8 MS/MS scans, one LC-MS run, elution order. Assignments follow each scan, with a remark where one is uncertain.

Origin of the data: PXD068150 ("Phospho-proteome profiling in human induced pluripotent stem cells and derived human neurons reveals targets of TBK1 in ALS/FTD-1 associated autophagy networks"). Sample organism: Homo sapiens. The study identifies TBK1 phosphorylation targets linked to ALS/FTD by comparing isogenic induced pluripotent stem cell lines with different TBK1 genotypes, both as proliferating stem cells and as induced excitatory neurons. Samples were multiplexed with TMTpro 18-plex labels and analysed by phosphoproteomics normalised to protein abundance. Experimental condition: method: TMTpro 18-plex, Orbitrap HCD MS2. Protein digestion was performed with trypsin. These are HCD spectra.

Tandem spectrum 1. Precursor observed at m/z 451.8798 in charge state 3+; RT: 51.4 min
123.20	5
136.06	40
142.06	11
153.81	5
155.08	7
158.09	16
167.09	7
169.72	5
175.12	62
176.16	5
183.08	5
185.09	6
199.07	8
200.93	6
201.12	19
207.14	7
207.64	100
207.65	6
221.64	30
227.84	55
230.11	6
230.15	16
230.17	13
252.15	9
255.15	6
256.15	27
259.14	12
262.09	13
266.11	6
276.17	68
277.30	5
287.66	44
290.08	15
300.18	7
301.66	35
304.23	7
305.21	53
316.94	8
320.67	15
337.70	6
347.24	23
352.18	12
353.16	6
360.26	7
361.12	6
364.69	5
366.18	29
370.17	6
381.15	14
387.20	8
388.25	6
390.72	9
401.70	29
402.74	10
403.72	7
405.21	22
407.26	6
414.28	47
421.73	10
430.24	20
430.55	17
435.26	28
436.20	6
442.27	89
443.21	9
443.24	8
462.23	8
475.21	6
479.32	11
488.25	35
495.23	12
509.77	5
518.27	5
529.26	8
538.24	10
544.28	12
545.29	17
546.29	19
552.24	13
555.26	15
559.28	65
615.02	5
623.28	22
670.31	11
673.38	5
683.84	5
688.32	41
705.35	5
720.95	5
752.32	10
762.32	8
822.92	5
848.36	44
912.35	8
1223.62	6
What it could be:
#1 [TMTpro]-HC[Carbamidomethyl]EAM[Oxidation]ETR: 99%
Molecular formula: C47[13C]7H89N15[15N]2O19S2; Error: +2.8 ppm; Share of listed intensity explained: 47%; Measured neutral mass: 1352.618 Da; Residues whose order the peaks leave open: none
Annotated peaks:
* 158.09 = y1-NH3
* 175.12 = y1
* 221.64 = b1^2+
* 259.14 = y2-NH3
* 276.17 = y2
* 301.66 = b2^2+
* 305.21 = tag ion
* 361.12 = internal C[Carbamidomethyl]EA
* 366.18 = b3^2+
* 387.20 = y3-H2O
* 401.70 = b4^2+
* 405.21 = y3
* 414.28 = a1
* 430.55 = p-CH4SO^3+
* 442.27 = b1
* 475.21 = b5^2+
* 488.25 = y4-CH4SO
* 552.24 = y4
* 559.28 = y5-CH4SO
* 623.28 = y5
* 688.32 = y6-CH4SO
* 752.32 = y6
* 848.36 = y7-CH4SO
* 912.35 = y7

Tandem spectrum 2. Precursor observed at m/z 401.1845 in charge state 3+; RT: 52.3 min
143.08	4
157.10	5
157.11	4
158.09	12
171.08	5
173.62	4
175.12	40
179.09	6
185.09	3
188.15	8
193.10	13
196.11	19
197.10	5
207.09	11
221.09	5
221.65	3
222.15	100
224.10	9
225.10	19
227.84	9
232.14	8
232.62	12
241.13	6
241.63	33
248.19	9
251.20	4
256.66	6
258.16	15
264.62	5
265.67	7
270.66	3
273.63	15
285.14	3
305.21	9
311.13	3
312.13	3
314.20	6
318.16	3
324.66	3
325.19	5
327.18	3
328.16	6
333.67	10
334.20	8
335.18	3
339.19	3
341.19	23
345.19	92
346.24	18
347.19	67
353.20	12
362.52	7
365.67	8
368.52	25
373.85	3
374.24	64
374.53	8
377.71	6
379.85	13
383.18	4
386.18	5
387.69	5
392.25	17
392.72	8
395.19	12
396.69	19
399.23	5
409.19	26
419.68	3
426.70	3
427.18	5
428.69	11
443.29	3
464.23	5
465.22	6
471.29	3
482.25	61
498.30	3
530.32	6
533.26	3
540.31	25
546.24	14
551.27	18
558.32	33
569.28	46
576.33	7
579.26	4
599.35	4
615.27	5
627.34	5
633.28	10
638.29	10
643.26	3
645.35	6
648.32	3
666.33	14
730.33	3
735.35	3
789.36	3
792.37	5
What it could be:
#1 [TMTpro]-S[Phospho]PSHSM[Oxidation]R: 98%
Molecular formula: C39[13C]7H78N13[15N]2O18PS; Error: +2.8 ppm; Share of listed intensity explained: 40%; Measured neutral mass: 1200.532 Da; Residues whose order the peaks leave open: S5-M6
Annotated peaks:
* 157.11 = y1-H2O
* 158.09 = y1-NH3
* 175.12 = y1
* 241.63 = y4-CH4SO^2+
* 258.16 = y2-CH4SO
* 264.62 = y4-H2O^2+
* 273.63 = y4^2+
* 305.21 = tag ion
* 333.67 = y6-CH4SO^2+
* 345.19 = y3-CH4SO
* 365.67 = y6^2+
* 368.52 = p-H3PO4^3+
* 379.85 = p-CH4SO^3+
* 409.19 = y3
* 471.29 = b2-H3PO4
* 482.25 = y4-CH4SO
* 546.24 = y4
* 558.32 = b3-H3PO4
* 569.28 = y5-CH4SO
* 615.27 = y5-H2O
* 633.28 = y5
* 638.29 = b3-H2O
* 666.33 = y6-CH4SO
* 730.33 = y6

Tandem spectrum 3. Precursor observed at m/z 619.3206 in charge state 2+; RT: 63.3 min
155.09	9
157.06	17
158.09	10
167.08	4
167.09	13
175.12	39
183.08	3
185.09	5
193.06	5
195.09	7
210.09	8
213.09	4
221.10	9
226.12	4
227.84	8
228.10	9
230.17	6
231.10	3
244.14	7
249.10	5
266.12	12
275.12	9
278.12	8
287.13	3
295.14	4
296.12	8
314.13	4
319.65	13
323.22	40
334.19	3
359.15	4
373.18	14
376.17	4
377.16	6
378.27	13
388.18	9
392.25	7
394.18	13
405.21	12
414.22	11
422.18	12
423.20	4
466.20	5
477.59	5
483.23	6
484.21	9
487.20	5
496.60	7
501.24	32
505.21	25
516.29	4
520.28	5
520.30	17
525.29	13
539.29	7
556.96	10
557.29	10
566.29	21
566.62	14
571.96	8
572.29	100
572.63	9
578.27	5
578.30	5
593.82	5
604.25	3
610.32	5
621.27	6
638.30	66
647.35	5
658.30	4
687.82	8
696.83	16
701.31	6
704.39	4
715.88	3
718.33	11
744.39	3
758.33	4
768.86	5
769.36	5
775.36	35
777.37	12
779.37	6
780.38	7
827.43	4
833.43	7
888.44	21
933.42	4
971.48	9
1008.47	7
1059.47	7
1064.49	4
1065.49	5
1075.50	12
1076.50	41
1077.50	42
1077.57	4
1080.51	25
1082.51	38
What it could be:
#1 [TMTpro]-SQPSETER: 90%
Molecular formula: C44[13C]7H85N13[15N]2O20; Error: -0.4 ppm; Share of listed intensity explained: 11%; Measured neutral mass: 1236.627 Da; Residues whose order the peaks leave open: P3-S4, T6-E7
Annotated peaks:
* 158.09 = y1-NH3
* 175.12 = y1
* 287.13 = y2-NH3
* 388.18 = y3-NH3
* 392.25 = b1
* 405.21 = y3
* 520.30 = b2
* 610.32 = p-H2O^2+
* 701.31 = y6-NH3
* 704.39 = b4
* 718.33 = y6
* 833.43 = b5

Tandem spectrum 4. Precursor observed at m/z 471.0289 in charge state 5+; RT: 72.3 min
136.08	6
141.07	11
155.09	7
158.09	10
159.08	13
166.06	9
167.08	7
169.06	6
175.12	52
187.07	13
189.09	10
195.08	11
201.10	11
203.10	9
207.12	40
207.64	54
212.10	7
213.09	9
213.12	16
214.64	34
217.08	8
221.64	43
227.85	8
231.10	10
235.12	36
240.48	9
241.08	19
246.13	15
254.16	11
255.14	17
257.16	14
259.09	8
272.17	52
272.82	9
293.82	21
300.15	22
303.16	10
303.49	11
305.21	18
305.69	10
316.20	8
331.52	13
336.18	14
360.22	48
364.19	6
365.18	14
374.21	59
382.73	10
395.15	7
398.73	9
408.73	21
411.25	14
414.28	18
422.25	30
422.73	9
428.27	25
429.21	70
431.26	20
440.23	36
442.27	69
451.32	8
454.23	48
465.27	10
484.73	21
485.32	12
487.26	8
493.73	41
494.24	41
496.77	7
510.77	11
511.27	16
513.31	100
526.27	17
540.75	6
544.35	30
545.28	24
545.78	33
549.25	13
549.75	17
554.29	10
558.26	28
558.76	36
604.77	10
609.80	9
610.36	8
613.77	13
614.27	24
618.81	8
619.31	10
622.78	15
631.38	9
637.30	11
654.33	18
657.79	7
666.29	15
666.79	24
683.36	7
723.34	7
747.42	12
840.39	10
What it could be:
#1 [TMTpro]-HAPHC[Carbamidomethyl]LSEEEGEQDRPR: 99%
Molecular formula: C90[13C]7H152N30[15N]2O34S; Error: +1.5 ppm; Share of listed intensity explained: 66%; Measured neutral mass: 2350.108 Da; Residues whose order the peaks leave open: G11-E12, Q13-D14
Annotated peaks:
* 158.09 = y1-NH3
* 159.08 = internal EG-CO
* 169.06 = internal EG-H2O
* 175.12 = y1
* 187.07 = internal EG
* 189.09 = internal SE-CO
* 207.12 = internal PH-CO
* 214.64 = y3^2+
* 217.08 = internal SE
* 221.64 = b1^2+
* 231.10 = internal EE-CO
* 235.12 = internal PH
* 241.08 = internal EE-H2O
* 254.16 = y2-H2O
* 255.14 = y2-NH3
* 257.16 = b2^2+
* 259.09 = internal EE
* 272.17 = y2
* 303.16 = b5^3+
* 303.49 = b5^3+ 13C
* 305.21 = tag ion
* 305.69 = b3^2+
* 336.18 = y5^2+
* 374.21 = b4^2+
* 395.15 = internal PHC[Carbamidomethyl]
* 411.25 = y3-NH3
* 414.28 = a1
* 428.27 = y3
* 429.21 = y7^2+
* 442.27 = b1
* 454.23 = b5^2+
* 484.73 = y8-H2O^2+
* 485.32 = a2
* 493.73 = y8^2+
* 494.24 = y8^2+ 13C
* 510.77 = b6^2+
* 513.31 = b2
* 526.27 = y4-NH3
* 545.28 = b7-H2O^2+
* 549.25 = y9-H2O^2+
* 549.75 = y9-H2O^2+ 13C
* 554.29 = b7^2+
* 558.26 = y9^2+
* 558.76 = y9^2+ 13C
* 609.80 = b8-H2O^2+
* 610.36 = b3
* 613.77 = y10-H2O^2+
* 618.81 = b8^2+
* 619.31 = b8^2+ 13C
* 622.78 = y10^2+
* 654.33 = y5-NH3
* 666.29 = y11^2+
* 666.79 = y11^2+ 13C
* 747.42 = b4
* 840.39 = y7-NH3

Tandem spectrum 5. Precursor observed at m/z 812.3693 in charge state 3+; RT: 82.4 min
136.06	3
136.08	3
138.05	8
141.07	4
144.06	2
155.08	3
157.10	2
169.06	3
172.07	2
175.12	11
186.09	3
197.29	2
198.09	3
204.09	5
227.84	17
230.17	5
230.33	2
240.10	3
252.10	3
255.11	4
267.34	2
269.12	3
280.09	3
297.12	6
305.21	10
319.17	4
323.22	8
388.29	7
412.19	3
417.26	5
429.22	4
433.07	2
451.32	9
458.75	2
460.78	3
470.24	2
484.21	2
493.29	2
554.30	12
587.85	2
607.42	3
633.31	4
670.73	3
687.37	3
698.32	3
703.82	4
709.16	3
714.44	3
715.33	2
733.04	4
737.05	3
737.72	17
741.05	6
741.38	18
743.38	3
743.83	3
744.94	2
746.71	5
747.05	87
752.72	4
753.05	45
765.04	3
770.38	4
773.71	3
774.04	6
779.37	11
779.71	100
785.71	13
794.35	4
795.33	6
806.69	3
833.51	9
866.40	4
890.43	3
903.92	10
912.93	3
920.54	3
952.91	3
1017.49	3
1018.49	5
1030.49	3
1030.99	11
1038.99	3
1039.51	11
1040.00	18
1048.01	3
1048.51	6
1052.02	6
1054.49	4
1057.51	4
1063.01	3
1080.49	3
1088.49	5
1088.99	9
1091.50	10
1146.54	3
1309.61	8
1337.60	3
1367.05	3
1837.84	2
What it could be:
#1 [TMTpro]-TSC[Carbamidomethyl]S[Phospho]GSGERES[Phospho]PERK[TMTpro]: 50%
#2 [TMTpro]-TSC[Carbamidomethyl]SGS[Phospho]GERES[Phospho]PERK[TMTpro]: 25%
#3 [TMTpro]-TS[Phospho]C[Carbamidomethyl]SGSGERES[Phospho]PERK[TMTpro]: 5%
#4 [TMTpro]-T[Phospho]SC[Carbamidomethyl]SGSGERES[Phospho]PERK[TMTpro]: 5%
The doubt is over which residue is modified.
Measured neutral mass: 2434.086 Da
Annotated peaks (best match):
* 305.21 = tag ion
* 417.26 = y4^2+
* 451.32 = y1
* 493.29 = b2
* 607.42 = y2
* 687.37 = y9-H3PO4^2+
* 779.37 = b5-H3PO4
* 779.71 = p-H3PO4^3+
* 806.69 = p-NH3^3+
* 833.51 = y4
* 866.40 = b6-H3PO4
* 1337.60 = b10-H3PO4

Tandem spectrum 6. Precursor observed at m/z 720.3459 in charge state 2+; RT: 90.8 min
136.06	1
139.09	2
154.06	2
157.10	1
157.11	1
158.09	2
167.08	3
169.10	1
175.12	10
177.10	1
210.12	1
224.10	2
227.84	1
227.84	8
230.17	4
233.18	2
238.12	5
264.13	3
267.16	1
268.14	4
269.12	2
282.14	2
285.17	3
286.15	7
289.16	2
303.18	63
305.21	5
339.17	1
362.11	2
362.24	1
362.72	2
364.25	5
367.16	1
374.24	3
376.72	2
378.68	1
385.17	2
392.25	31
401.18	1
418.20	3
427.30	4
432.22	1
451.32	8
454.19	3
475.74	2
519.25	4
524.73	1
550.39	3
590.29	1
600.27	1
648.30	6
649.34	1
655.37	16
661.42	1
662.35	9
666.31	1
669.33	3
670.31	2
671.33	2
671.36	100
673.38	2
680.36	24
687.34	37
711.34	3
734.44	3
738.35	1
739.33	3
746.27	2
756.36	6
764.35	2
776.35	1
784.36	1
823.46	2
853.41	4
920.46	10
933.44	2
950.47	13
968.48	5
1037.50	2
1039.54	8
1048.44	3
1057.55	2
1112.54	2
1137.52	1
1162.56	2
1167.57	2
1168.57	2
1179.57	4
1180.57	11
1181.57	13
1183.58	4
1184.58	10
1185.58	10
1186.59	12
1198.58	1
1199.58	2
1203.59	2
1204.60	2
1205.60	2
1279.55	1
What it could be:
#1 [TMTpro]-SPPS[Phospho]PATDQR: 99%
Molecular formula: C51[13C]7H96N15[15N]2O23P; Error: -0.4 ppm; Share of listed intensity explained: 59%; Measured neutral mass: 1438.677 Da; Residues whose order the peaks leave open: P2-S4
Annotated peaks:
* 157.11 = y1-H2O
* 158.09 = y1-NH3
* 169.10 = internal PA
* 175.12 = y1
* 285.17 = y2-H2O
* 286.15 = y2-NH3
* 303.18 = y2
* 305.21 = tag ion
* 362.11 = internal PPS[Phospho]
* 364.25 = a1
* 378.68 = y7-H3PO4^2+
* 385.17 = internal PATD
* 392.25 = b1
* 401.18 = y3-NH3
* 418.20 = y3
* 475.74 = y9-H3PO4^2+
* 519.25 = y4
* 524.73 = y9^2+
* 590.29 = y5
* 655.37 = b4-H3PO4
* 669.33 = y6-H2O
* 670.31 = y6-NH3
* 671.36 = p-H3PO4^2+
* 687.34 = y6
* 711.34 = p-H2O^2+
* 756.36 = y7-H3PO4
* 823.46 = b6-H3PO4
* 853.41 = y8-H3PO4
* 950.47 = y9-H3PO4
* 1039.54 = b8-H3PO4
* 1048.44 = y9
* 1137.52 = b8

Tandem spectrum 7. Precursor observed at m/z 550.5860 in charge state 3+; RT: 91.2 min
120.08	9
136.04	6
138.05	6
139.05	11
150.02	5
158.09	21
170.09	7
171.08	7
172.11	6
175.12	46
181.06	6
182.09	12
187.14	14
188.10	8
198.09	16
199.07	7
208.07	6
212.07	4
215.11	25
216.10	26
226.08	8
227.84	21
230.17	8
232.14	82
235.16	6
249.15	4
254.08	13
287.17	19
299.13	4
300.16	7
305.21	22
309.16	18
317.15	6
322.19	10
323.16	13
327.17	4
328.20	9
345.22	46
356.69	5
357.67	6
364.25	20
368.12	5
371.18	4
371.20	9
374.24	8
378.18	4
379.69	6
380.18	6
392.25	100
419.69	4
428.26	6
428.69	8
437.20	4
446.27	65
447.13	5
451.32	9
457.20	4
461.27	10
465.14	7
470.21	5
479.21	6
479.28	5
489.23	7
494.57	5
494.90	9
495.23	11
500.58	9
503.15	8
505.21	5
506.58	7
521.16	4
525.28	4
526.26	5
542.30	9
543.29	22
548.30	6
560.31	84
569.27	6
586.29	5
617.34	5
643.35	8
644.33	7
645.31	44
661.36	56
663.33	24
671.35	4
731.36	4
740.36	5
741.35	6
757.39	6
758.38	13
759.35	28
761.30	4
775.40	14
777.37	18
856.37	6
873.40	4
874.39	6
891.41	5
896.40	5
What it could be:
#1 [TMTpro]-SSS[Phospho]DNNTNTLGR: 95%
#2 [TMTpro]-SS[Phospho]SDNNTNTLGR: 5%
The doubt is over which residue is modified.
Molecular formula: C55[13C]7H106N19[15N]2O29P; Error: -1.0 ppm; Share of listed intensity explained: 60%; Measured neutral mass: 1648.736 Da; Residues whose order the peaks leave open: S3-D4
Annotated peaks (best match):
* 158.09 = y1-NH3
* 175.12 = y1
* 188.10 = internal NT-CO
* 198.09 = internal NT-H2O
* 215.11 = y2-NH3
* 216.10 = internal NT
* 232.14 = y2
* 299.13 = internal TNT-H2O
* 305.21 = tag ion
* 317.15 = internal TNT
* 328.20 = y3-NH3
* 345.22 = y3
* 364.25 = a1
* 379.69 = y7-NH3^2+
* 392.25 = b1
* 428.26 = y4-H2O
* 446.27 = y4
* 461.27 = b2-H2O
* 479.28 = b2
* 542.30 = y5-H2O
* 543.29 = y5-NH3
* 548.30 = b3-H3PO4
* 560.31 = y5
* 643.35 = y6-H2O
* 644.33 = y6-NH3
* 661.36 = y6
* 663.33 = b4-H3PO4
* 757.39 = y7-H2O
* 758.38 = y7-NH3
* 761.30 = b4
* 775.40 = y7
* 777.37 = b5-H3PO4
* 891.41 = b6-H3PO4

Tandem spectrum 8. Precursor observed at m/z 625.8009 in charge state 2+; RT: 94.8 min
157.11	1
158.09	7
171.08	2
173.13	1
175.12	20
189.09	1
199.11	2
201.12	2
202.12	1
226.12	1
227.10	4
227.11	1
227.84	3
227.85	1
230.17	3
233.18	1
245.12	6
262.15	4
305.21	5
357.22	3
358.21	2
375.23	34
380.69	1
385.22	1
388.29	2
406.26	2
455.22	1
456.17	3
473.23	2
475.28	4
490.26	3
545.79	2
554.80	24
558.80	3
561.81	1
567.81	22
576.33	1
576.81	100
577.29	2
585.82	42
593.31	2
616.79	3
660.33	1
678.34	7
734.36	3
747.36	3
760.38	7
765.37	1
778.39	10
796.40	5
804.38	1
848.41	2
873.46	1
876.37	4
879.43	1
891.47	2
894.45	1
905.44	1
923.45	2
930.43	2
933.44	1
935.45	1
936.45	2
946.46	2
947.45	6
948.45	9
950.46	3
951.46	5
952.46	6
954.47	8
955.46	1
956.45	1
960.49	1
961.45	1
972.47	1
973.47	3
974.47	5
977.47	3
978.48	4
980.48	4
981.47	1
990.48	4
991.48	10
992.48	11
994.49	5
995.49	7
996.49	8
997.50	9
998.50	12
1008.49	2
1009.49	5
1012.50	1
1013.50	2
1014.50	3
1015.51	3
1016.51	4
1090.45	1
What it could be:
#1 [TMTpro]-TS[Phospho]TSDLSR: 90%
#2 [TMTpro]-T[Phospho]STSDLSR: 5%
The doubt is over which residue is modified.
Molecular formula: C41[13C]7H85N12[15N]2O22P; Error: -0.3 ppm; Share of listed intensity explained: 43%; Measured neutral mass: 1249.587 Da; Residues whose order the peaks leave open: none
Annotated peaks (best match):
* 157.11 = y1-H2O
* 158.09 = y1-NH3
* 171.08 = internal TS-H2O
* 173.13 = internal LS-CO
* 175.12 = y1
* 189.09 = internal TS
* 201.12 = internal LS
* 245.12 = y2-NH3
* 262.15 = y2
* 305.21 = tag ion
* 357.22 = y3-H2O
* 358.21 = y3-NH3
* 375.23 = y3
* 406.26 = b1
* 473.23 = y4-NH3
* 475.28 = b2-H3PO4
* 490.26 = y4
* 576.33 = b3-H3PO4
* 576.81 = p-H3PO4^2+
* 577.29 = y5
* 616.79 = p-H2O^2+
* 660.33 = y6-H2O
* 678.34 = y6
* 747.36 = y7-H3PO4
* 778.39 = b5-H3PO4
* 876.37 = b5
* 891.47 = b6-H3PO4